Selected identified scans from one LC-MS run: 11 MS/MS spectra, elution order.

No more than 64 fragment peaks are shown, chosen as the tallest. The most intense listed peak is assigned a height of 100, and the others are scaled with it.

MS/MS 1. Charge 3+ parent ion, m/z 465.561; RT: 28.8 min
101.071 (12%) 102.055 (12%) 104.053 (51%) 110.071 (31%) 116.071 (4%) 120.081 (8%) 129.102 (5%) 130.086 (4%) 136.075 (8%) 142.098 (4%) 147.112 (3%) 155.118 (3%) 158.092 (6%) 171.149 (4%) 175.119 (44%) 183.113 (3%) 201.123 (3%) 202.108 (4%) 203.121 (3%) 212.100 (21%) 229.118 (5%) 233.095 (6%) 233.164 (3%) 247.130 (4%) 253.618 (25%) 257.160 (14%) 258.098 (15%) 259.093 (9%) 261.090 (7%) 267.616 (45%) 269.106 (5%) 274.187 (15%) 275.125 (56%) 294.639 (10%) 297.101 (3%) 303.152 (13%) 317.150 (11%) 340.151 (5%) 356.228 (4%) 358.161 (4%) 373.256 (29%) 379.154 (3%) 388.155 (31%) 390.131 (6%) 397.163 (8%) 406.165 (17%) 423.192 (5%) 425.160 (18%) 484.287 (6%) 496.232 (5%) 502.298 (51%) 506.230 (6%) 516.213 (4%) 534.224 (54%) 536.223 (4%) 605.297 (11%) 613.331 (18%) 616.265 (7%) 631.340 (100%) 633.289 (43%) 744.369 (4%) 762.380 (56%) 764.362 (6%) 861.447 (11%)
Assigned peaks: y1 (175.119), y2 (274.187), y3 (373.256), y4 (502.298), y5 (631.340), y6 (762.380), y7 (861.447), b2 (275.125), b3 (406.165), b4 (534.224), b4(2+) (267.616), b5 (633.289), b5(2+) (317.150), y1-NH3 (158.092), y2-NH3 (257.160), y3-NH3 (356.228), y4-H2O (484.287), y5-H2O (613.331), y6-H2O (744.369), b3-H2O (388.155), b4-H2O (516.213), b5-NH3 (616.265), a2 (247.130), a4 (506.230), a5 (605.297), internal EV-CO (201.123), internal EV (229.118), internal ME-CO (233.095), internal EE (259.093), internal ME (261.090), internal HM (269.106), internal EEV-H2O (340.151), internal EEV (358.161), internal MEE (390.131), internal HMQ (397.163), internal HMQV (496.232), imm Q (101.071), imm E (102.055), imm M (104.053), imm H (110.071)
Proposed sequence: HHMQVMEEVVR
Conf.: secure, 99%
Alternatives: n/a
Share of listed intensity explained: 82% | Bonds covered: 9 of 10 | Protein match: Beta-glucuronidase (GUSB, P08236) | Taxon: Homo sapiens

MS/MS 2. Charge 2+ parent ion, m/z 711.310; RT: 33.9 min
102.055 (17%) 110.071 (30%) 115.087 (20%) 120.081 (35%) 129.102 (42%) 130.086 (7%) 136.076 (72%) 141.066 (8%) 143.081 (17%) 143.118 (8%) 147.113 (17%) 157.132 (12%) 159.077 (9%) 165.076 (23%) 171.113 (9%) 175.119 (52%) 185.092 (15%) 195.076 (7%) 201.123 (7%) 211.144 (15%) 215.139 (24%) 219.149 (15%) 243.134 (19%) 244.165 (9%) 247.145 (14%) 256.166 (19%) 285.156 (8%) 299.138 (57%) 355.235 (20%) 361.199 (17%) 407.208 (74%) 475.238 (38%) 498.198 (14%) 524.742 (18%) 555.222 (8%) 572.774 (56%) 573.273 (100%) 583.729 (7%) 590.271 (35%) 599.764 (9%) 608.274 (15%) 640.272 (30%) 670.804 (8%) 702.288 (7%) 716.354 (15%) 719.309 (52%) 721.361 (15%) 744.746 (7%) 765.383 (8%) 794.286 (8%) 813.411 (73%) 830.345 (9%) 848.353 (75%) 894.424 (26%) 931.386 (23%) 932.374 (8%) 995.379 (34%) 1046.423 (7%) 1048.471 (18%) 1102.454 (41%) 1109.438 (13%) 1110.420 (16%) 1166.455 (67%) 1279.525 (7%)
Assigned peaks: y1 (175.119), y2 (361.199), y3 (475.238), y4 (590.271), y5 (719.309), y6 (848.353), y7 (995.379), y7(2+) (498.198), y8 (1109.438), y8(2+) (555.222), y9 (1166.455), y9(2+) (583.729), y10 (1279.525), y10(2+) (640.272), b2 (143.081), b3 (256.166), y5-NH3 (702.288), y6-H2O (830.345), y7-CH4SO (931.386), y9-CH4SO (1102.454), y10-CH4SO(2+) (608.274), a2 (115.087), internal LGN (285.156), imm E (102.055)
Proposed sequence: AALGNM(ox)EEDNWR
Conf.: secure, 99%
Alternatives: n/a
Share of listed intensity explained: 40% | Bonds covered: 10 of 11 | Protein match: Succinate dehydrogenase [ubiquinone] flavoprotein subunit, mitochondrial (SDHA, P31040) | Taxon: Homo sapiens

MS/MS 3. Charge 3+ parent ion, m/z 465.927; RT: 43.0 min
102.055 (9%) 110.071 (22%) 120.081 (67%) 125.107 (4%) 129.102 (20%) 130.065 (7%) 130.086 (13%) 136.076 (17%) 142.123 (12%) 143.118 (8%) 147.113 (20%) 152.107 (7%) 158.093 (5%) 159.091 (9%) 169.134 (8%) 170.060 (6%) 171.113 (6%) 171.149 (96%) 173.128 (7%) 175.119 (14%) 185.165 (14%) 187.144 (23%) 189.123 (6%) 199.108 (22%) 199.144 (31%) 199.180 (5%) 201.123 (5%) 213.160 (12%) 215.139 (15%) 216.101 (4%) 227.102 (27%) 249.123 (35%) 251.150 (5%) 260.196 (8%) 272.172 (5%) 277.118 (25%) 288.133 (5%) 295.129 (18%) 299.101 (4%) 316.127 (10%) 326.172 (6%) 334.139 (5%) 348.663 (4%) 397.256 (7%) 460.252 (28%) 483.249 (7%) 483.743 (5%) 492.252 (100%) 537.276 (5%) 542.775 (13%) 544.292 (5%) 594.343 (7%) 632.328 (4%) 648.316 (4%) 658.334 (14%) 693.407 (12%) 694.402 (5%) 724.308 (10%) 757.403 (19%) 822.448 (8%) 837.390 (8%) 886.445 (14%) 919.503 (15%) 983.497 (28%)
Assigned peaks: y1 (147.113), y2 (260.196), y3 (397.256), y4 (544.292), y5 (658.334), y6 (757.403), y7 (886.445), y8 (983.497), y8(2+) (492.252), y9(2+) (542.775), b2 (199.144), y1-H2O (129.102), y1-NH3 (130.086), y6-CH4SO (693.407), y7-CH4SO (822.448), y8-CH4SO (919.503), y8-H2O(2+) (483.249), y8-NH3(2+) (483.743), a2 (171.149), precursor-NH3(3+) (460.252), internal TP-CO (171.113), internal VL-CO (185.165), internal LT-CO (187.144), internal TP (199.108), internal VL (213.160), internal LT (215.139), internal PE (227.102), internal HI (251.150), internal PEV (326.172), internal PEVNM(ox)H (724.308), imm E (102.055), imm H (110.071)
Proposed sequence: VVLTPEVNM(ox)HIK
Conf.: secure, 99%
Alternatives: n/a
Share of listed intensity explained: 65% | Bonds covered: 10 of 11

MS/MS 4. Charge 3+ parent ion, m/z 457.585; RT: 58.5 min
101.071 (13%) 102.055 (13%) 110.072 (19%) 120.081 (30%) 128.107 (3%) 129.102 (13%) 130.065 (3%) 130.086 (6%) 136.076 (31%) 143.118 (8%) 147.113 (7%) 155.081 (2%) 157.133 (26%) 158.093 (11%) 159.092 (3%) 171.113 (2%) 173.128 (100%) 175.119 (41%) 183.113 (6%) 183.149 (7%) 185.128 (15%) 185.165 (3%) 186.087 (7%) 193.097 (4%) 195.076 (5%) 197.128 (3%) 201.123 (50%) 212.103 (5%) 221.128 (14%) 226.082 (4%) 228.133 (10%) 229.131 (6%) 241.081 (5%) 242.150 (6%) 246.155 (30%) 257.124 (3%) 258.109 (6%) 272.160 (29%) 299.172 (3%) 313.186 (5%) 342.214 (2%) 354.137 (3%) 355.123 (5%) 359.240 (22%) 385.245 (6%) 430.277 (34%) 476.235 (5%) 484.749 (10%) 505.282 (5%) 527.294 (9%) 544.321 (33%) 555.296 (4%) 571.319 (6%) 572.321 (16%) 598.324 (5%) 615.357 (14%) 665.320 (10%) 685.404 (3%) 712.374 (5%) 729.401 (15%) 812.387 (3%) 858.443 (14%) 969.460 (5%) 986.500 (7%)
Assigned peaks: y1 (175.119), y2 (246.155), y3 (359.240), y4 (430.277), y5 (544.321), y6 (615.357), y7 (729.401), y8 (858.443), y9 (986.500), b2 (201.123), b3 (272.160), b4 (385.245), y1-NH3 (158.093), y2-NH3 (229.131), y3-NH3 (342.214), y5-NH3 (527.294), y7-NH3 (712.374), y9-H2O(2+) (484.749), b2-H2O (183.113), a2 (173.128), internal LA-CO (157.133), internal LA (185.128), internal NA (186.087), internal IQ (242.150), internal ANA (257.124), internal QE (258.109), internal NAL (299.172), internal AIQ (313.186), imm Q (101.071), imm E (102.055)
Proposed sequence: SLAIQENANALAR
Conf.: secure, 99%
Alternatives: n/a
Share of listed intensity explained: 68% | Bonds covered: 11 of 12 | Protein match: Fructose-bisphosphate aldolase B (ALDOB, P05062) | Taxon: Homo sapiens

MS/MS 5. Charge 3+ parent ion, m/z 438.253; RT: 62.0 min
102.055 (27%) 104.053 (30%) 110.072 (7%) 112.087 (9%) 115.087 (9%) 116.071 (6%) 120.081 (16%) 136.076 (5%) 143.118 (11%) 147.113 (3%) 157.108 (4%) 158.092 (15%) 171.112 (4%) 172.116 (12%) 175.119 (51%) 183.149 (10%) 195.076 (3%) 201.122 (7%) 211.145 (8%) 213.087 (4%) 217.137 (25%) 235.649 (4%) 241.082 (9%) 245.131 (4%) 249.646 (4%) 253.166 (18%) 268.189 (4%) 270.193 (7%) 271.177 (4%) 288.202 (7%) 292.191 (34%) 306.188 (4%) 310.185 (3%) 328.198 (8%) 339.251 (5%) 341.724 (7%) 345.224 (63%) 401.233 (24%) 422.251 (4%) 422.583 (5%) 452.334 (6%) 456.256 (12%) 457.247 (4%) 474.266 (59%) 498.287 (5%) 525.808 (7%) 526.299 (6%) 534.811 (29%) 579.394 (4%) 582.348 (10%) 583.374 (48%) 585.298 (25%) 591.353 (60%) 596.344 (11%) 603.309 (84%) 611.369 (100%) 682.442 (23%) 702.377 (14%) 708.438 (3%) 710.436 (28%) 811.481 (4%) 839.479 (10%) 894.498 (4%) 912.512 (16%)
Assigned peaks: y1 (175.119), y2 (288.202), y3 (345.224), y4 (474.266), y5 (603.309), y6 (702.377), y8 (912.512), y9(2+) (534.811), y10(2+) (591.353), b2 (245.131), b3 (401.233), b3(2+) (201.122), b4 (498.287), b4(2+) (249.646), b5 (611.369), b5(2+) (306.188), b6 (710.436), b7 (839.479), y1-H2O (157.108), y1-NH3 (158.092), y2-H2O (270.193), y2-NH3 (271.177), y3-NH3 (328.198), y4-H2O (456.256), y5-H2O (585.298), y8-H2O (894.498), y9-H2O(2+) (525.808), y9-NH3(2+) (526.299), y10-H2O(2+) (582.348), a2 (217.137), a5 (583.374), a6 (682.442), a7 (811.481), internal GL-CO (143.118), internal GL (171.112), internal PL-CO (183.149), internal PL (211.145), imm E (102.055), imm M (104.053), imm R-NH3 (112.087)
Proposed sequence: MLRPLVEEGLR
Conf.: secure, 99%
Alternatives: n/a
Share of listed intensity explained: 82% | Bonds covered: 10 of 10 | Protein match: Delta-aminolevulinic acid dehydratase (ALAD, P13716) | Taxon: Homo sapiens

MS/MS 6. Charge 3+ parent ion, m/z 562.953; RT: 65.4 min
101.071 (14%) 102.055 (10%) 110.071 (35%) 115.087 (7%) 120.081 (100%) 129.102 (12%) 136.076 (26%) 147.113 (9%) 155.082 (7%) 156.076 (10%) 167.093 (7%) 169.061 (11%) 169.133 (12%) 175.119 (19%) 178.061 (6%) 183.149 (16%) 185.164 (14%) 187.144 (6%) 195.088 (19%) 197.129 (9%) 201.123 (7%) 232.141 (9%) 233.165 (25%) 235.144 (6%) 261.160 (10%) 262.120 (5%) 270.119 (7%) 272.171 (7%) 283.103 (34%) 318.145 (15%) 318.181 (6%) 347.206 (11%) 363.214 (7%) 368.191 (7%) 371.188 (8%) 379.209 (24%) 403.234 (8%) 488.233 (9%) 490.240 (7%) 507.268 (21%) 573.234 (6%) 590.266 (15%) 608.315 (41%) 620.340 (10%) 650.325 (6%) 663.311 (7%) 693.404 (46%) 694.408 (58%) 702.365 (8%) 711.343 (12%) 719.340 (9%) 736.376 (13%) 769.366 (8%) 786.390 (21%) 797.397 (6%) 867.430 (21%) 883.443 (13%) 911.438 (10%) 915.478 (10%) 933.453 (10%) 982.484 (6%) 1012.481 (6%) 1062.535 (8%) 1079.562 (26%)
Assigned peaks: y1 (175.119), y2 (232.141), y3 (379.209), y4 (507.268), y5 (608.315), y6 (736.376), y7 (883.443), y9 (1079.562), y4-NH3 (490.240), y9-NH3 (1062.535), b2-H2O (169.061), b3-H2O (283.103), b6-H2O (590.266), b8-H2O (786.390), b9-H2O (933.453), a1 (102.055), internal GH-CO (167.093), internal PV-CO (169.133), internal GH (195.088), internal PV (197.129), imm Q (101.071), imm H (110.071), imm F (120.081)
Proposed sequence: EGNLGHPVFQTQFGR
Conf.: secure, 99%
Alternatives: n/a
Share of listed intensity explained: 50% | Bonds covered: 8 of 14 | Protein match: Beta-ureidopropionase (UPB1, Q9UBR1) | Taxon: Homo sapiens

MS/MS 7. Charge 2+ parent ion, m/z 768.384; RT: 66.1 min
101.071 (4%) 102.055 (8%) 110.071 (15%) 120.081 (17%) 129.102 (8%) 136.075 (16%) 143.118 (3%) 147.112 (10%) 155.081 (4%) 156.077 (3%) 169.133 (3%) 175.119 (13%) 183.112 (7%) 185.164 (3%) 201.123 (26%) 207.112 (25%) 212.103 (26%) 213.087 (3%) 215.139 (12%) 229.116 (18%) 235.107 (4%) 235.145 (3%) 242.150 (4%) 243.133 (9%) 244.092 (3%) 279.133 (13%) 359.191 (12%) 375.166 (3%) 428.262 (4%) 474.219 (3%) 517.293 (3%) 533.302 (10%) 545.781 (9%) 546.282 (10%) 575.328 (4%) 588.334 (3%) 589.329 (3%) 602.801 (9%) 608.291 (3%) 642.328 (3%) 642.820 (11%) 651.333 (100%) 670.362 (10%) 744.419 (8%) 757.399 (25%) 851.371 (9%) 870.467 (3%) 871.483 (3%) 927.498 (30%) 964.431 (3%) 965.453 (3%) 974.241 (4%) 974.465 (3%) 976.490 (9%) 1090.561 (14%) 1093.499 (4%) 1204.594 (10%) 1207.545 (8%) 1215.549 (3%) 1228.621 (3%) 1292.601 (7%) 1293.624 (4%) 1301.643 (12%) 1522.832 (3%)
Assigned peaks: y1 (175.119), y5 (533.302), y6 (670.362), y7 (757.399), y8 (870.467), y9 (927.498), y10 (1090.561), y10(2+) (545.781), y11 (1204.594), y11(2+) (602.801), y12 (1301.643), y12(2+) (651.333), b2 (235.107), y12-H2O(2+) (642.328), y12-NH3(2+) (642.820), a2 (207.112), internal LS-H2O (183.112), internal LS (201.123), internal PN (212.103), internal LT (215.139), internal GLTS (359.191), internal PNY (375.166), imm H (110.071), imm F (120.081), imm Y (136.075), y10(2+) iso1 (546.282)
Proposed sequence: SFPNYGLSHGLTSR
Conf.: secure, 99%
Alternatives: n/a
Share of listed intensity explained: 69% | Bonds covered: 9 of 13 | Protein match: Haloacid dehalogenase-like hydrolase domain-containing protein 3 (HDHD3, Q9BSH5) | Taxon: Homo sapiens

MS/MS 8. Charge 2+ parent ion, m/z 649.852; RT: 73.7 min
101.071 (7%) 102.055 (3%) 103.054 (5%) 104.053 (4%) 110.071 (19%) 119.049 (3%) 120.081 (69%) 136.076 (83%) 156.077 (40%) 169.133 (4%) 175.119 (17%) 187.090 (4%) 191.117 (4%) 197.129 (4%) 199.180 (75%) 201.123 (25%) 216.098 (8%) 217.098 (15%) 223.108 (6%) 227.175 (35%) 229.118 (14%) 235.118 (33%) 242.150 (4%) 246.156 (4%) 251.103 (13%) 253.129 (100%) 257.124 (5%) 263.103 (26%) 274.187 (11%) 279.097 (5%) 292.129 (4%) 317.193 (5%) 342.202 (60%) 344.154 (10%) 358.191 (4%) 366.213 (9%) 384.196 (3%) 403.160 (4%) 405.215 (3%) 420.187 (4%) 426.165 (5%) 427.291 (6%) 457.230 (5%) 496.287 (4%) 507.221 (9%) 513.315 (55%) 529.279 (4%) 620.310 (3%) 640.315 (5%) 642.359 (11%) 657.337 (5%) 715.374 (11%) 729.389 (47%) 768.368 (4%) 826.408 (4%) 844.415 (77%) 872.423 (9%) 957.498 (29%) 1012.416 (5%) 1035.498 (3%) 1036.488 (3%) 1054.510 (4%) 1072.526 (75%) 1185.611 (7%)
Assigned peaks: y1 (175.119), y2 (246.156), y3 (317.193), y5 (513.315), y6 (642.359), y7 (729.389), y8 (844.415), y9 (957.498), y10 (1072.526), y11 (1185.611), b2 (227.175), b3 (342.202), y5-NH3 (496.287), y8-H2O (826.408), y10-H2O (1054.510), a2 (199.180), internal PV-CO (169.133), internal PV (197.129), internal LD-CO (201.123), internal LD (229.118), internal VAA (242.150), internal LDID (457.230), imm E (102.055)
Proposed sequence: LLDIDSEPVAAR
Conf.: secure, 99%
Alternatives: n/a
Share of listed intensity explained: 50% | Bonds covered: 10 of 11 | Protein match: Pyruvate kinase PKLR (PKLR, P30613) | Taxon: Homo sapiens

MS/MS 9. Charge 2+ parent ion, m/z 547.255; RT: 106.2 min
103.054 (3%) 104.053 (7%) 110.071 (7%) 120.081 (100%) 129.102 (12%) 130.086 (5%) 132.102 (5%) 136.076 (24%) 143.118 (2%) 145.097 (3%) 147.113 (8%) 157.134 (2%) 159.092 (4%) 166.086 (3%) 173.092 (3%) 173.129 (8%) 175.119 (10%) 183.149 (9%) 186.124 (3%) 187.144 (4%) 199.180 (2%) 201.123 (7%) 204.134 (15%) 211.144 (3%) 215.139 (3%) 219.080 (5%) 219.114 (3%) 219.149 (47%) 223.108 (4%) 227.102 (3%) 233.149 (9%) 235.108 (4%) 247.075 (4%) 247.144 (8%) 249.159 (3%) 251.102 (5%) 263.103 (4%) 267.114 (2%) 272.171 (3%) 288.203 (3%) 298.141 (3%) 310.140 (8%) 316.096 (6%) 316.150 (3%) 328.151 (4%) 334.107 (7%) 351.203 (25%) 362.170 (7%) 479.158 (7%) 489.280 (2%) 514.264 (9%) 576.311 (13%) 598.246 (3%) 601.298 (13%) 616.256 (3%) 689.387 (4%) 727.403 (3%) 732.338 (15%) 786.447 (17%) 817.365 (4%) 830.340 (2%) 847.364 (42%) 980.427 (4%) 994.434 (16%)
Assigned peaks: y1 (147.113), y2 (204.134), y3 (351.203), y4 (514.264), y5 (601.298), y6 (732.338), y7 (847.364), y8 (994.434), b2 (247.144), b3 (362.170), y1-H2O (129.102), y1-NH3 (130.086), y2-H2O (186.124), y7-NH3 (830.340), a2 (219.149), internal MS (219.080), internal SY-CO (223.108), internal FD-CO (235.108), internal DM (247.075), internal SY (251.102), internal FD (263.103), internal DMS-H2O (316.096), internal DMS (334.107), imm M (104.053), imm F (120.081), imm Y (136.076)
Proposed sequence: VFDMSYFGK
Conf.: secure, 99%
Alternatives: n/a
Share of listed intensity explained: 68% | Bonds covered: 8 of 8 | Protein match: Sarcosine dehydrogenase, mitochondrial (SARDH, Q9UL12) | Taxon: Homo sapiens

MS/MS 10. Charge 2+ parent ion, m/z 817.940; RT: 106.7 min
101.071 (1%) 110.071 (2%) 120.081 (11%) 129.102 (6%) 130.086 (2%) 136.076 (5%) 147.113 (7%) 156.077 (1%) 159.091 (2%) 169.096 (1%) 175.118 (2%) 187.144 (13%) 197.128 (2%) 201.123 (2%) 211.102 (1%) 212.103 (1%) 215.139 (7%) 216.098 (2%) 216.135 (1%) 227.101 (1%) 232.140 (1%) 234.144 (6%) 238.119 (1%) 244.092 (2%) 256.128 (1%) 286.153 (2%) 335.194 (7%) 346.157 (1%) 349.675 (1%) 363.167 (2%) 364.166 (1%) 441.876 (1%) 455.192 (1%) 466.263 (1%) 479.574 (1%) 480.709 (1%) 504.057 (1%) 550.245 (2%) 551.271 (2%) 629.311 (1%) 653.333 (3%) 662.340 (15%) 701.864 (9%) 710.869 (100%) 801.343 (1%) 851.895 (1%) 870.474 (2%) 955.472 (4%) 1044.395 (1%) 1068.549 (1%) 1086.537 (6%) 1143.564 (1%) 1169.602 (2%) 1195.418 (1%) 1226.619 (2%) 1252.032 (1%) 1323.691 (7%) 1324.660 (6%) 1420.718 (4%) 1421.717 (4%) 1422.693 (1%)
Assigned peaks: y1 (147.113), y2 (234.144), y3 (335.194), y5 (551.271), y8 (955.472), y9 (1068.549), y10 (1169.602), y11 (1226.619), y12 (1323.691), y12(2+) (662.340), y13 (1420.718), y13(2+) (710.869), b2 (215.139), b5 (466.263), y1-H2O (129.102), y1-NH3 (130.086), y2-H2O (216.135), y12-H2O(2+) (653.333), y13-H2O(2+) (701.864), b2-H2O (197.128), a2 (187.144), internal PGT-H2O (238.119), internal PGT (256.128), imm Q (101.071), imm Y (136.076), y13 iso1 (1421.717)
Proposed sequence: TLPPGTIQYLTDTSK
Conf.: secure, 99%
Alternatives: n/a
Share of listed intensity explained: 76% | Bonds covered: 10 of 14 | Protein match: Beta-glucuronidase (GUSB, P08236) | Taxon: Homo sapiens

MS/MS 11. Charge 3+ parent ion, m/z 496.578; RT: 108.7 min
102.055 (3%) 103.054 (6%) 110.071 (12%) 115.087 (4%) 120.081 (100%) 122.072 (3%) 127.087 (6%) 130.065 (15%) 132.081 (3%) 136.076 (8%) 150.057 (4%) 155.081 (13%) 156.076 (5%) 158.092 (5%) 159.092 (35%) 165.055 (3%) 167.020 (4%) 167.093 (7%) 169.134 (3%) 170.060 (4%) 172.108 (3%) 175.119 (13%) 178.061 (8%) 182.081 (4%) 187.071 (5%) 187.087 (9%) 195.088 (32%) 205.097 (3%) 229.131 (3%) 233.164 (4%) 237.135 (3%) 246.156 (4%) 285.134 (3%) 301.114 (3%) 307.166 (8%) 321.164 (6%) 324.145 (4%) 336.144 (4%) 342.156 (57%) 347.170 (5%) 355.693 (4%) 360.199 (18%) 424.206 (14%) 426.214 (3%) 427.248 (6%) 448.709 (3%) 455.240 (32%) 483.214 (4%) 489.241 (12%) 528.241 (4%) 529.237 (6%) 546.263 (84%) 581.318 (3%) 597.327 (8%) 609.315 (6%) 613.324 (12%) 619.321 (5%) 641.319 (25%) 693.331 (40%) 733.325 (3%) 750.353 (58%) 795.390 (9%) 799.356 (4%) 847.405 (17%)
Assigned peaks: y1 (175.119), y2 (246.156), y3 (360.199), y4 (489.241), y5 (546.263), y6 (693.331), y6(2+) (347.170), y7 (750.353), y8 (847.405), y8(2+) (424.206), b2 (195.088), b3 (342.156), b4 (455.240), b5 (641.319), b5(2+) (321.164), b7 (795.390), y1-NH3 (158.092), y2-NH3 (229.131), y5-NH3 (529.237), y7-NH3 (733.325), b3-H2O (324.145), a2 (167.093), a4 (427.248), a5 (613.324), internal PG-CO (127.087), internal PG (155.081), internal GE (187.071), internal GF (205.097), internal HF (285.134), internal GEN (301.114), imm E (102.055), imm H (110.071), imm F (120.081), imm W (159.092)
Proposed sequence: GHFLWPGFGENAR
Conf.: secure, 99%
Alternatives: n/a
Share of listed intensity explained: 81% | Bonds covered: 11 of 12 | Protein match: Phosphoenolpyruvate carboxykinase [GTP], mitochondrial (PCK2, Q16822) | Taxon: Homo sapiens

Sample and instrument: The origin of the sample is Homo sapiens. The sample: method: Q Exactive, LC-MS/MS. The spectra were recorded with HCD fragmentation.